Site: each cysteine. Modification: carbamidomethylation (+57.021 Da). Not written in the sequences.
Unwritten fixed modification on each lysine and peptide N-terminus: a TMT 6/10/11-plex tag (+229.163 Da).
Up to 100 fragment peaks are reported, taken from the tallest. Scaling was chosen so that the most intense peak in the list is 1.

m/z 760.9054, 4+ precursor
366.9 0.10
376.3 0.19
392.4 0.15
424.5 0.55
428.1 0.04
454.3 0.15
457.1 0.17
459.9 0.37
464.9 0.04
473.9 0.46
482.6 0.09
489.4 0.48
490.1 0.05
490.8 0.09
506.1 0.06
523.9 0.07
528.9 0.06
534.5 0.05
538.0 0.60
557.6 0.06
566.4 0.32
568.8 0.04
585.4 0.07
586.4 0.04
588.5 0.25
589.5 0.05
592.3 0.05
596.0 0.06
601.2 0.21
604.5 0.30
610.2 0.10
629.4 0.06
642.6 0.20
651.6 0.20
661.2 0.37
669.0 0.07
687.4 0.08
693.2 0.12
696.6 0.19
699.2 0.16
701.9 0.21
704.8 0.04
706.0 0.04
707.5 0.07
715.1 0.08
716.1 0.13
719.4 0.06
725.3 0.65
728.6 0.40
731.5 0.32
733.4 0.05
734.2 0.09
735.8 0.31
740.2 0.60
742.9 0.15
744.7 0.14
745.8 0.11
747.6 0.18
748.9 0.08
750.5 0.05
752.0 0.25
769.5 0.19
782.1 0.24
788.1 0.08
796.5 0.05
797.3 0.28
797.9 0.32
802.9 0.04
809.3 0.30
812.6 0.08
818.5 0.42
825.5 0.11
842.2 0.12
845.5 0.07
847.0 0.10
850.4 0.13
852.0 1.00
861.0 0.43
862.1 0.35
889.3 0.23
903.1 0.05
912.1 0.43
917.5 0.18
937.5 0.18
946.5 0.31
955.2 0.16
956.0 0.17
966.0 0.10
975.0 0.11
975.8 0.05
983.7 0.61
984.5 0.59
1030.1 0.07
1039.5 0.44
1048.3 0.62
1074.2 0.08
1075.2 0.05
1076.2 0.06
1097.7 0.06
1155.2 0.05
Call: SHMM(+15.99)DVQGSTQDSAIKDFVLK (prob. 60%) or SHM(+15.99)MDVQGSTQDSAIKDFVLK (prob. 40%)
Peak assignments (top candidate):
* 366.9 = b4 2+
* 376.3 = y1
* 424.5 = b5 2+
* 454.3 = b2
* 473.9 = b6 2+
* 489.4 = y2
* 538.0 = b7 2+
* 566.4 = b8 2+
* 585.4 = b3
* 588.5 = y3
* 589.5 = y3 M+1
* 604.5 = y6 2+
* 696.6 = y8 2+
* 740.2 = y9 2+
* 782.1 = b12 2+
* 797.9 = y10 2+
* 818.5 = b18 3+
* 825.5 = b13 2+
* 861.0 = b14 2+
* 912.1 = y12 2+
* 917.5 = b15 2+
* 946.5 = b6
* 956.0 = y13 2+
* 1048.3 = y15 2+
* 1097.7 = y16 2+
* 1155.2 = y17 2+

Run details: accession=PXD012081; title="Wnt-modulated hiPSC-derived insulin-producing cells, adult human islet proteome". Species sampled: Homo sapiens. The sample: run type: fraction series; material: hiPSC-derived pancreatic endocrine cells and adult pancreatic islets (mixed in TMT pool); extract: basic pH reversed-phase peptide fraction. Proteins were cut into peptides with trypsin. Precursors were fragmented using CID; instrument: Orbitrap Fusion. Fragment masses are of low resolution, good to about 0.5 m/z.